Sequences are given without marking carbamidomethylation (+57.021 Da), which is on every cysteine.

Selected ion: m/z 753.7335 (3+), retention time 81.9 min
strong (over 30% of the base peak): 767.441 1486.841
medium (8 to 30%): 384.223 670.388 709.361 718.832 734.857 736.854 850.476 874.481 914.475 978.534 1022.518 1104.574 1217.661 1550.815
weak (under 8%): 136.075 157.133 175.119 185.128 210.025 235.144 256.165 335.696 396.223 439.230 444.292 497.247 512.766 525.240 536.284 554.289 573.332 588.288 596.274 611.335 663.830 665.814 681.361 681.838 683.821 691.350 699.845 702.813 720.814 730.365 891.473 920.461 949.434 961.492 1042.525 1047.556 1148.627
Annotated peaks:
* 157.133 = a2
* 175.119 = y1
* 185.128 = b2
* 256.165 = b3
* 335.696 = y6^2+
* 384.223 = y7^2+
* 396.223 = b5-H2O
* 444.292 = y4
* 512.766 = y9-H2O^2+
* 554.289 = b7-H2O
* 573.332 = y5
* 670.388 = y6
* 691.350 = b8-H2O
* 709.361 = b8
* 767.441 = y7
* 850.476 = y8-CH4SO
* 914.475 = y8
* 978.534 = y9-CH4SO
* 1042.525 = y9
* 1047.556 = b11
* 1104.574 = b12
* 1217.661 = b13
* 1486.841 = y14-CH4SO
Best match: LAAASASHPLQGIQM(ox)PPEGVLR
Confidence: very high, 99%
Competing matches: none in contention
PTMs: oxidation on M15; Calculated monoisotopic mass: 2258.1841 Da; Mass error: -2.4 ppm; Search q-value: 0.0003; Protein match: Uncharacterized protein (CHLRE_07g324750v5, A0A2K3DJB0); Protein positions: 30-51; Protein's organism: Chlamydomonas reinhardtii; Precursor neutral mass: 2258.179 Da

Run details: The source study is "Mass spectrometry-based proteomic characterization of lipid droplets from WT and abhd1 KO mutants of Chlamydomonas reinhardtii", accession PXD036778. The sample was prepared from Chlamydomonas reinhardtii. Sample conditions: material: isolated lipid droplets; treatment: nitrogen starvation; genotype: abhd1-1 knockout. Enzyme used for proteolysis: trypsin. The spectra were recorded on Q Exactive HF.